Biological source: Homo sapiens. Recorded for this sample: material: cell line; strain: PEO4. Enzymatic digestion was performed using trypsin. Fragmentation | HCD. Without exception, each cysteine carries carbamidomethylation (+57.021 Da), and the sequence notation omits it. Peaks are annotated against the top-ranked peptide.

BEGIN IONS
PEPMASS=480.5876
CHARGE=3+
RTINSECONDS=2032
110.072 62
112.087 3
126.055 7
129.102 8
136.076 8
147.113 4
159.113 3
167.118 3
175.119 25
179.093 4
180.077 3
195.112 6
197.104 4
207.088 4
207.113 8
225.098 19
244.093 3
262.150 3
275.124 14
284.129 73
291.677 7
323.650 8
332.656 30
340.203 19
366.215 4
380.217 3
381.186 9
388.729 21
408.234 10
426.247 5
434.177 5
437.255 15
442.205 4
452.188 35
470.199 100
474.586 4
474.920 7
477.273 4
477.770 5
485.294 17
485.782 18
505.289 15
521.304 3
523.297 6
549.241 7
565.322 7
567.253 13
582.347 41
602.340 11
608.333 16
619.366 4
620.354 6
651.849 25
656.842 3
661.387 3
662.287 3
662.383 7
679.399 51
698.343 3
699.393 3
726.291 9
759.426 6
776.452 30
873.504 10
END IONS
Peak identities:
| m/z | ion |
|---|---|
| 110.072 | H immonium |
| 112.087 | R-NH3 immonium |
| 167.118 | internal PP-CO |
| 175.119 | y1+ |
| 195.112 | internal PP |
| 197.104 | a2+ |
| 207.088 | b2-H2O+ |
| 225.098 | b2+ |
| 275.124 | b6-H2O++ |
| 284.129 | b6++ |
| 291.677 | y5++ |
| 323.650 | b7-H2O++ |
| 332.656 | b7++ |
| 340.203 | y6++ |
| 380.217 | y7-NH3++ |
| 381.186 | b8++ |
| 388.729 | y7++ |
| 408.234 | internal PPGR |
| 437.255 | y8++ |
| 442.205 | a5+ |
| 452.188 | b5-H2O+ |
| 470.199 | b5+ |
| 474.586 | p-H2O+++ |
| 474.920 | p-H2O+++ iso1 |
| 477.273 | y9-NH3++ |
| 477.770 | y9-NH3++ iso1 |
| 485.294 | y4+ |
| 485.782 | y9++ |
| 505.289 | internal PPPGR |
| 521.304 | y10++ |
| 549.241 | b6-H2O+ |
| 565.322 | y5-NH3+ |
| 567.253 | b6+ |
| 582.347 | y5+ |
| 602.340 | internal PPPPGR |
| 608.333 | y12++ |
| 651.849 | y13++ |
| 679.399 | y6+ |
| 759.426 | y7-NH3+ |
| 776.452 | y7+ |
| 873.504 | y8+ |
Putative peptide: HSSSAPPPPPPGRR (99%)
Molecular formula: C62H98N22O18
Calculated monoisotopic mass: 1438.7429 Da
Error: -1.4 ppm
Intensity explained: 87%
Cleavages seen: 10 of 13
Protein match: WAS/WASL-interacting protein family member 2 (WIPF2, Q8TF74)
Location: 172-185
Measured neutral mass: 1438.741 Da